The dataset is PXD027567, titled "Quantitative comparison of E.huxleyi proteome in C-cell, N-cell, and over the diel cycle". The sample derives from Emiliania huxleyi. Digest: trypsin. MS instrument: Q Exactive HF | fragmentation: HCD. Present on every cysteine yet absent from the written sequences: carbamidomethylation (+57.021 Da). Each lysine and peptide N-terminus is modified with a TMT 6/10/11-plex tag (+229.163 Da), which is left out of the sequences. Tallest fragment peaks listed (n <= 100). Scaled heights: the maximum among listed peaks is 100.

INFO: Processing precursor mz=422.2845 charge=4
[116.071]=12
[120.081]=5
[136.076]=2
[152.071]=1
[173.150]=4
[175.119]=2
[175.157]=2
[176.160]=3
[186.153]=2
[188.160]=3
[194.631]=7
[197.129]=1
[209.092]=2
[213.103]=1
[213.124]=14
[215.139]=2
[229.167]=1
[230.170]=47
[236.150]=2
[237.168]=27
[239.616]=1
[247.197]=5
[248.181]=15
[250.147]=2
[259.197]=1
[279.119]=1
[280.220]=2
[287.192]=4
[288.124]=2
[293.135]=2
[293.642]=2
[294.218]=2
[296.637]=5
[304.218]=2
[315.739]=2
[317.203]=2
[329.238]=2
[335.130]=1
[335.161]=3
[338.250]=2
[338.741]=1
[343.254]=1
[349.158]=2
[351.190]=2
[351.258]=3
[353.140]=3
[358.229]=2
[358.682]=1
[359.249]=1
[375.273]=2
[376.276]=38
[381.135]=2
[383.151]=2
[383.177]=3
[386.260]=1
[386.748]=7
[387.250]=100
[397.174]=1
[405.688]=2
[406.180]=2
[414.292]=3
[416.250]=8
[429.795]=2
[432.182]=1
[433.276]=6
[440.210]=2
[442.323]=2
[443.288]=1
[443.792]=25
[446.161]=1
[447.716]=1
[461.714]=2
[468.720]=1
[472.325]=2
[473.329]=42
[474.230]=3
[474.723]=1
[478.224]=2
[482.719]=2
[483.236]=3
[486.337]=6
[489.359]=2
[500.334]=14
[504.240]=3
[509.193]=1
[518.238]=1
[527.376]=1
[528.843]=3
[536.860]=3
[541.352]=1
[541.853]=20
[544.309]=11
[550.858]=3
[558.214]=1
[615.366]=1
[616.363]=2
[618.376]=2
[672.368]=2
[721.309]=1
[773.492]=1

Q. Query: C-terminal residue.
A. The residue is lysine (K).

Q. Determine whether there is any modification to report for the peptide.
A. No reportable modification.

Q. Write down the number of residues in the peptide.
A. 9 residues.

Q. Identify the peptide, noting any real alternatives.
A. KADLLTIPK - almost certain, 99%

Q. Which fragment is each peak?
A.
internal LT-H2O 197.129
internal LT 215.139
tag ion 230.170
y2 2+ 237.168
b1 2+ 294.218
y1-NH3 359.249
y1 376.276
b3 2+ 387.250
b4 2+ 443.792
y2 473.329
b5 2+ 500.334
b6-H2O 2+ 541.853
b6 2+ 550.858
b3 773.492

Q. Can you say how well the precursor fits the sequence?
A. The error is +1.7 ppm, given a calculated m/z of 422.2838.

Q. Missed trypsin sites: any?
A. The chain stayed uncut after K1, which makes 1.